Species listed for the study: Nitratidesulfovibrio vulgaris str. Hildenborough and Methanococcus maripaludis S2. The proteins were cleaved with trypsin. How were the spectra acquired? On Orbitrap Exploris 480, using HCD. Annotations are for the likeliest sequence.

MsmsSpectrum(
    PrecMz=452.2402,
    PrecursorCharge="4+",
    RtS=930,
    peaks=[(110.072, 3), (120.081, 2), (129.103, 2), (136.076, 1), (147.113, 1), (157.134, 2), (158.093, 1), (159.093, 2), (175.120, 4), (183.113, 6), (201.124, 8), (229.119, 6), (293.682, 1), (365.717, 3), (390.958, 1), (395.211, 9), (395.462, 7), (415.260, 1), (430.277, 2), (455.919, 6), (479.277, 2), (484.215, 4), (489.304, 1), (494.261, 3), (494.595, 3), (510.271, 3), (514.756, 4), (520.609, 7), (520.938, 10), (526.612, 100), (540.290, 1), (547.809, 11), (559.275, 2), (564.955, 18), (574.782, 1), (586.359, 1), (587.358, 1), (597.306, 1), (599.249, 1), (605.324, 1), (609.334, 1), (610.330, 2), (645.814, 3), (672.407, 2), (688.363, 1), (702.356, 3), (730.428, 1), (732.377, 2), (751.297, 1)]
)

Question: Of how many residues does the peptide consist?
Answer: Peptide length = 15 residues.

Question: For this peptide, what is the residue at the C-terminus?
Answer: R = arginine.

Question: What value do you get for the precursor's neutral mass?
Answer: 1804.932 Da [(m/z − 1.00728) × 4].

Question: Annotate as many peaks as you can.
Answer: y(1) +R (175.120), y(4) +AAI (430.277), y(6) +LE (672.407), y(8)^2+ +ER (479.277), y(9)^2+ +H (547.809), y(10)^2+ +D (605.324), y(11)^3+ +R (455.919), y(12)^3+ +D (494.261), y(13)^3+ +P (526.612), y(13)^4+ (395.211), y(14)^3+ +D (564.955), b(2) +LD (229.119), b(5) +PDR (597.306), y(1)-NH3 (158.093), y(12)-NH3^2+ (732.377), a(2) (201.124), DPDR internal (484.215), imm. H (110.072), y(13)^4+ isotope (395.462), y(12)^3+ isotope (494.595)

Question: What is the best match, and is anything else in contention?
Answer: LDPDRDHERLEAAIR (99%)